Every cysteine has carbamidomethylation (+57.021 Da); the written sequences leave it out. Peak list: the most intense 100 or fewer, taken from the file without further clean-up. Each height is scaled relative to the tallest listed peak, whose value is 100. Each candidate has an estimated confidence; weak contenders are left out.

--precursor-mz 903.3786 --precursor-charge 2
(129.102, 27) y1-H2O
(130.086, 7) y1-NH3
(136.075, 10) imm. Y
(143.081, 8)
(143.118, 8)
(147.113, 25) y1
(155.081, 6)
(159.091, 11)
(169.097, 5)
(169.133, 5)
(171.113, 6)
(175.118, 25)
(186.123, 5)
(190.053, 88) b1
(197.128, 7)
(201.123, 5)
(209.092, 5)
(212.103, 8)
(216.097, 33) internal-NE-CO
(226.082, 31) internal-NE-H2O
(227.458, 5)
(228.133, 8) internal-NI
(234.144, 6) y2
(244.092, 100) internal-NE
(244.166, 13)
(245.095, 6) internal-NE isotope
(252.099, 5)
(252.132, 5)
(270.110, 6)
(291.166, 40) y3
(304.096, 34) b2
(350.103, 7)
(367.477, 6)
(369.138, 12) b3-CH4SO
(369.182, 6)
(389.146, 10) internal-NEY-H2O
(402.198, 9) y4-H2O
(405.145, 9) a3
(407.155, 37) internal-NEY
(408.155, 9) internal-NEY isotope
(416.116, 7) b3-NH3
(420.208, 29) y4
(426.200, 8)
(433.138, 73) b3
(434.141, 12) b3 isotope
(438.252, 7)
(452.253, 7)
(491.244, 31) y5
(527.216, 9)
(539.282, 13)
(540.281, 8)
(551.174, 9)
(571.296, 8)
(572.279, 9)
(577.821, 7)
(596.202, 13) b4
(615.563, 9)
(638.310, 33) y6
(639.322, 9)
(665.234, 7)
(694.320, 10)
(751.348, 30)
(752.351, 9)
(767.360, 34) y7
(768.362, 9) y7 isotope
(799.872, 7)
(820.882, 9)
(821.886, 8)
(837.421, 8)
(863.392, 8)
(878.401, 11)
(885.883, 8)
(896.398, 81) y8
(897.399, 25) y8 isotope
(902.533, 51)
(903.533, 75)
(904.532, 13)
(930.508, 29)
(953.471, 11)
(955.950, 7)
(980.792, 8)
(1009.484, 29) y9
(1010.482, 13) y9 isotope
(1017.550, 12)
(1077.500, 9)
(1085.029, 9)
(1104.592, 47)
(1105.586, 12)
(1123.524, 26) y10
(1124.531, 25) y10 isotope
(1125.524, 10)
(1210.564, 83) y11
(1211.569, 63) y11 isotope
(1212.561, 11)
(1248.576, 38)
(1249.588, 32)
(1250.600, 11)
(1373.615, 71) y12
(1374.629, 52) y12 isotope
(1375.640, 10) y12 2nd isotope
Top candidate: [+42.0106]-M[+15.9949]NEYSNIEEFAEGSK
Confidence: secure, 99%
Mods: acetylation on the N-terminus and oxidation on M1
Elemental formula: C76H112N18O31S
Explained intensity: 62%
Cleavages seen: 14 of 14
Protein match: Heterogeneous nuclear ribonucleoprotein D-like (HNRNPDL, O14979)
Protein's organism: Homo sapiens
Stretches of unproven order: none

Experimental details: The sample derives from Homo sapiens. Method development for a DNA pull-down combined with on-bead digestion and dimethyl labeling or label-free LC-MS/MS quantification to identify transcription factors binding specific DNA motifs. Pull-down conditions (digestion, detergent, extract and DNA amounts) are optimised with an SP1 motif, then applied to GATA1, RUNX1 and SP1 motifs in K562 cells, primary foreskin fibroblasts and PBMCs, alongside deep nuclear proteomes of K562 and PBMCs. Experimental condition: method: label-free. Acquired with HCD fragmentation.